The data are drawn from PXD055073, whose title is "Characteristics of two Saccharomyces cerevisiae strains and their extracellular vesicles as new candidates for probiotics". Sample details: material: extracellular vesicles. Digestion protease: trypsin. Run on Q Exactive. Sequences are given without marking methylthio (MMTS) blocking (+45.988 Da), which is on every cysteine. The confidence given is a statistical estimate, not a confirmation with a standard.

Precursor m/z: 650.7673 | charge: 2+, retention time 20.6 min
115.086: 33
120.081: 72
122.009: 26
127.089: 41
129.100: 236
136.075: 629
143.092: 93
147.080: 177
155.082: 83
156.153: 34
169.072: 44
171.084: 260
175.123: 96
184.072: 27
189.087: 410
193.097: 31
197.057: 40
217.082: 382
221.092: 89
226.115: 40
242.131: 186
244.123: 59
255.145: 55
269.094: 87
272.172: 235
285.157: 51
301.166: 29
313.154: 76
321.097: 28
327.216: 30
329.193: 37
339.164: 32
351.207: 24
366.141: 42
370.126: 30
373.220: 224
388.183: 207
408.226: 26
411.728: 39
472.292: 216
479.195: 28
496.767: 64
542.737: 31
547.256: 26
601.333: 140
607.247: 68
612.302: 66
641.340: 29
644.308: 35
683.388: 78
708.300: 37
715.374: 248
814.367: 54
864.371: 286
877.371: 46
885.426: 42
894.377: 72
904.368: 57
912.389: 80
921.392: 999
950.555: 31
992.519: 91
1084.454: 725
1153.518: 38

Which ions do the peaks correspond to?
y2 +PR 272.172
y3 +T 373.220
y4 +V 472.292
y5 +E 601.333
y5++ 301.166
y6 +N 715.374
y7 +C 864.371
y8 +G 921.392
y9 +Y 1084.454
y9++ 542.737
y10++ +E 607.247
b2 +SE 217.082
y2-NH3 255.145
y8-NH3 904.368
a2 189.087
int. YG-CO 193.097
int. YG 221.092
immonium Y 136.075

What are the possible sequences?
- SEYGCNEVTPR, 99%